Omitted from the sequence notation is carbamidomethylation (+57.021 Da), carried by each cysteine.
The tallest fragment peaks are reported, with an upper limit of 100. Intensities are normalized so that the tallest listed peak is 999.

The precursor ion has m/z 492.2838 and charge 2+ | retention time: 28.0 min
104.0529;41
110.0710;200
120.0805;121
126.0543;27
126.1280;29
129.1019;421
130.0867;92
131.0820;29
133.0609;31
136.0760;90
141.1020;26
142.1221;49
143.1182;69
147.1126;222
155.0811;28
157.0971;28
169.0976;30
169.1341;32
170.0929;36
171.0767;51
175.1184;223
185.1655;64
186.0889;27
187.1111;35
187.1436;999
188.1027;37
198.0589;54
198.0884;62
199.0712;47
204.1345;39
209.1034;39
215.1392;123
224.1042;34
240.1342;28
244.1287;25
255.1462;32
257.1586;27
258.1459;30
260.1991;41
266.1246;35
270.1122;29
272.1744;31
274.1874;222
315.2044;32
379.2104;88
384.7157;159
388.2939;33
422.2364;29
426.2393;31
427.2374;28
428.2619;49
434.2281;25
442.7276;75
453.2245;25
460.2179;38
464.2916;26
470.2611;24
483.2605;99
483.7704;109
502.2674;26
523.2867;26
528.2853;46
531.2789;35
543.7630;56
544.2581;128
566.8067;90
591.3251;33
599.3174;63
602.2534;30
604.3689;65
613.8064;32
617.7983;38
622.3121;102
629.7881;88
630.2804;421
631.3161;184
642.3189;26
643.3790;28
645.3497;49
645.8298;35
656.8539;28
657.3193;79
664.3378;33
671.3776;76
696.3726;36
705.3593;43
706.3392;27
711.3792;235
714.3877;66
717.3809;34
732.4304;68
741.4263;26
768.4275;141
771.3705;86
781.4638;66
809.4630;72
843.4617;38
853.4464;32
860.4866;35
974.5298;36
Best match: KSPQSALPR
Posterior probability: 90%
PTMs: none | Elemental formula: C42H74N14O13 | Calculated mass: 982.5560 Da | Precursor mass error: -3.0 ppm | Backbone bonds with an ion: 6 of 8
Peak annotations:
175.1184,y1
255.1462,y2-NH3
272.1744,y2
384.7157,y7++
483.7704,precursor-NH3++
528.2853,b5
599.3174,b6
671.3776,y6
768.4275,y7
809.4630,b8
Likely also present: TIESANQQTDKLK, charge 3, m/z 492.59; its peaks: y1 147.1126, b2 215.1392, y2 260.1991, y3 388.2939, y5 604.3689, y6 732.4304, y7 860.4866, y8 974.5298

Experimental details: The sample was sourced from Cricetulus griseus. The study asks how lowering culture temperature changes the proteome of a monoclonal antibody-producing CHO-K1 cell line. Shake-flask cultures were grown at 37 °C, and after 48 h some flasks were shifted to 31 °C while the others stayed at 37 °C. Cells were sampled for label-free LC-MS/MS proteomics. The sample: strain: CHO-K1 (monoclonal antibody producing); material: cells; medium: SFM-II; treatment: 37 °C (no shift). Digestion was done with trypsin. Instrument and fragmentation method: Orbitrap Eclipse, HCD.